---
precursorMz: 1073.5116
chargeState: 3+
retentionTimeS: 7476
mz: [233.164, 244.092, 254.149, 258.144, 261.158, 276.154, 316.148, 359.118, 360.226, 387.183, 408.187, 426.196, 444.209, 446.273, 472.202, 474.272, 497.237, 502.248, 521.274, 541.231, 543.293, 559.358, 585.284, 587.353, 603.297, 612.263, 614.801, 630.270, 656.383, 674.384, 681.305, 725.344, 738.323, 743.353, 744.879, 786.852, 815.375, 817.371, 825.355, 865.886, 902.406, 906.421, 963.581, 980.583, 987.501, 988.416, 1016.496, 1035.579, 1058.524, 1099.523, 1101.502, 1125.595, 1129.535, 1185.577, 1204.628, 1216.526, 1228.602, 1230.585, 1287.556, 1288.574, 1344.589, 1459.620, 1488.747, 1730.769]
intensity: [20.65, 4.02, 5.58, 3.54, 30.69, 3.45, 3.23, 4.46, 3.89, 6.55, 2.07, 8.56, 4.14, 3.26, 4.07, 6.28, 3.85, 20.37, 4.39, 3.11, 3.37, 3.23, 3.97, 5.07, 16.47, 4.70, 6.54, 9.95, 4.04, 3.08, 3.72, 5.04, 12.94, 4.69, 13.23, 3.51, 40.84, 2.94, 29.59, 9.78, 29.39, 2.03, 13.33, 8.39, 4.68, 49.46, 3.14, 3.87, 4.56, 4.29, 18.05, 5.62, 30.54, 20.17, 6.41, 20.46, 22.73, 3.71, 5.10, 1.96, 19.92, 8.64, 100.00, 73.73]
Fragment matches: 521.274 = y_4 | 681.305 = y_5 | 738.323 = y_6 | 825.355 = y_7 | 988.416 = y_8 | 1101.502 = y_9 | 1216.526 = y_10 | 1287.556 = y_11 | 1344.589 = y_12 | 244.092 = int GAD
First choice: [Carbamyl]-VEFDSVQSAQRAKASLNGADIYSGC[Carbamidomethyl]C[Carbamidomethyl]TLK
Match probability: 85%
Close rivals: VEFDSVQSAQRAK[Carbamyl]ASLNGADIYSGC[Carbamidomethyl]C[Carbamidomethyl]TLK, probability 5%
Elemental formula: C134H216N40O48S2 | Precursor error: -0.1 ppm | Matched intensity: 21% | Neutral mass: 3217.513 Da | Order taken from the database: V1-N17, C26-K29

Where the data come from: The sample derives from Homo sapiens. Experimental condition: strain: K562; treatment: none (nuclear proteome); extract: nuclear extract, FASP digest; method: label-free, SAX fractionation; fraction: SAX pH 8. Ion dissociation was performed by HCD.